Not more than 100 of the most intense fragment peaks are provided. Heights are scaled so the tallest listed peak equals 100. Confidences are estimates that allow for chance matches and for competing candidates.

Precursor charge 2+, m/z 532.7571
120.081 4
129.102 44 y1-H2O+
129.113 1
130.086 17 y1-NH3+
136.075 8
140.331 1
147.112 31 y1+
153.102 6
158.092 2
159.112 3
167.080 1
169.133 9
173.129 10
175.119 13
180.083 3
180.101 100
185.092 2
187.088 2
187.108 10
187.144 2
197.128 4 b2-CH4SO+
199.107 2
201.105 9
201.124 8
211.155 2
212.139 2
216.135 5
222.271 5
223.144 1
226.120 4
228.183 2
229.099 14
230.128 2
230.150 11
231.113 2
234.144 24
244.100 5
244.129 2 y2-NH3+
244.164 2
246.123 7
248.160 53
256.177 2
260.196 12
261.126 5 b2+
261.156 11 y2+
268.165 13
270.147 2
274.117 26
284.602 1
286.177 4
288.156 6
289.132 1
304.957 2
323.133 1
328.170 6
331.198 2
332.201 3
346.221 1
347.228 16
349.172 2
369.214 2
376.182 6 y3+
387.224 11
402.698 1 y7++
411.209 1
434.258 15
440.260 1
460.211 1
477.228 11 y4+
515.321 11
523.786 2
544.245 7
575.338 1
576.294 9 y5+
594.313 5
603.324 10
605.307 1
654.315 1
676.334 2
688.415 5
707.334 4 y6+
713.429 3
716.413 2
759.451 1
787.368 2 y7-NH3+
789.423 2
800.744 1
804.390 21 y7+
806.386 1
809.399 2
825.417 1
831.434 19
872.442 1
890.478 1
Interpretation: LM[+15.9949]PMVTDNK [99%]
Molecular formula: C44H77N11O15S2
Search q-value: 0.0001
Measured neutral mass: 1063.500 Da
Residues whose order the peaks leave open: L1-M2

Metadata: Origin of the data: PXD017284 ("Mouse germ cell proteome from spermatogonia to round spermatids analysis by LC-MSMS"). The sample is from Mus musculus. The sample: material: male germ cells; fraction: fraction 3. Proteolytic enzyme: trypsin. Instrument used: Q Exactive HF. Fragmentation used: HCD.